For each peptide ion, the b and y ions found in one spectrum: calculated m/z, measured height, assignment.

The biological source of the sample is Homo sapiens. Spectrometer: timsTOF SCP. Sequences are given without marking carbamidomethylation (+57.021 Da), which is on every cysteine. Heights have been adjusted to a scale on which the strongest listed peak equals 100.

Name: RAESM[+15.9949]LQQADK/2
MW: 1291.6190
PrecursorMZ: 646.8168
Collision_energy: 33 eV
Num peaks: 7
333.177 98 y3
461.235 90 y4
591.255 57 b5
702.378 56 y6
704.340 20 b6
832.398 100 b7
960.457 83 b8

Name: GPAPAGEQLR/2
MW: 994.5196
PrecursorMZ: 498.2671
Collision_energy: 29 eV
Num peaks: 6
323.171 36 b4
394.208 30 b5
602.326 66 y5
673.363 56 y6
770.416 100 y7
841.453 24 y8

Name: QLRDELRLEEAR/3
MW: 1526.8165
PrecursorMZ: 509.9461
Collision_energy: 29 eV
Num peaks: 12
246.156 65 y2
375.199 40 y3
443.759 85 y7++
504.241 48 y4
508.280 60 y8++
513.278 49 b4
577.320 72 b9++
617.325 35 y5
641.841 100 b10++
642.321 21 b5
677.360 63 b11++
700.386 26 y11++